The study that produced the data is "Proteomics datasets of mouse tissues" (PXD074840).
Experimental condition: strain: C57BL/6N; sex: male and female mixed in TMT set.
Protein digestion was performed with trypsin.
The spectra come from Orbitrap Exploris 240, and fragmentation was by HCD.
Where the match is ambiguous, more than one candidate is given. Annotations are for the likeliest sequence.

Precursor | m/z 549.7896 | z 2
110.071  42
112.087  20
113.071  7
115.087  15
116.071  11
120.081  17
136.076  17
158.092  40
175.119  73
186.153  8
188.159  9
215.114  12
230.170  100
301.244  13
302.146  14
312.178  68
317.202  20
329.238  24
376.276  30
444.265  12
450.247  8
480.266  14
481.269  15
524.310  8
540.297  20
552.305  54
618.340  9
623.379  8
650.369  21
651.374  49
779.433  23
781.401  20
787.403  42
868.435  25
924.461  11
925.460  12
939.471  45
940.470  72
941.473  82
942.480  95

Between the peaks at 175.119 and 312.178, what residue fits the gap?
The distance between the peaks is 137.059, which fits the residue mass of histidine (H), 137.059.

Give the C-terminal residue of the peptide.
Arginine, i.e. R.

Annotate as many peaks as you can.
110.071 is Imm-H; 112.087 is Imm-R-NH3; 158.092 is y1-NH3; 175.119 is y1; 230.170 is whole tag; 301.244 is a1; 312.178 is y2; 329.238 is b1; 444.265 is b2; 787.403 is b5; 924.461 is b6; 925.460 is b6 M+1

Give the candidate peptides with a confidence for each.
[+229.1629]-VDVEDHR - 0.95

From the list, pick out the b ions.
b1, b2, b5 and b6.